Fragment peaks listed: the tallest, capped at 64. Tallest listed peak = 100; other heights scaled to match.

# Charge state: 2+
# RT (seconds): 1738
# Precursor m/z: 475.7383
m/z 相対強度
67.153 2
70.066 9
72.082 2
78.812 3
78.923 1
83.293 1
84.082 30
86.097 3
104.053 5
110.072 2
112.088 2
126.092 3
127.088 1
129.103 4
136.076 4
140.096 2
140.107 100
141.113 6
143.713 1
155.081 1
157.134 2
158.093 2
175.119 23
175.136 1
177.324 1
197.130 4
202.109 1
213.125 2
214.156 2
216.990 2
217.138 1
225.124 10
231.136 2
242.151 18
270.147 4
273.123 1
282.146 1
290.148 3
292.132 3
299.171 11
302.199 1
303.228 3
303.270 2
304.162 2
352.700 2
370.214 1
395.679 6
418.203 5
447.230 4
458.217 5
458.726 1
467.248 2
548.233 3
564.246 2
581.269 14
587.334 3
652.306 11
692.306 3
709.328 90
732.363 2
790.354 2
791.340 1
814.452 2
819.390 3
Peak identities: 175.119 -> y1 | 290.148 -> y2 | 418.203 -> y3 | 581.269 -> y4 | 652.306 -> y5 | 709.328 -> y6 | 447.230 -> y7++ | 242.151 -> b2 | 299.171 -> b3 | 370.214 -> b4 | 158.093 -> y1-NH3 | 273.123 -> y2-NH3 | 564.246 -> y4-NH3 | 692.306 -> y6-NH3 | 225.124 -> b2-NH3 | 282.146 -> b3-NH3 | 214.156 -> a2 | 292.132 -> internal YQ | 112.088 -> immonium R-NH3 | 136.076 -> immonium Y
Candidates, best first:
  GK[+56.0262]GAYQDR 90%
Modified residues: propionylation on K2
Formula: C40H63N13O14
Monoisotopic mass: 949.4617 Da
Intensity explained: 47%
Protein match: T-complex protein 1 subunit delta (CCT4, P50991)
Residues: 20-27
Protein's organism: Homo sapiens

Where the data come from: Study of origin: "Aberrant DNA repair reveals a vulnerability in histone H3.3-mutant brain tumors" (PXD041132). The sample comes from Homo sapiens. Conditions of this sample: strain: U2OS; material: cells (histone gel bands from total extract). The sample was digested using trypsin. Data were collected with HCD fragmentation on Q Exactive HF.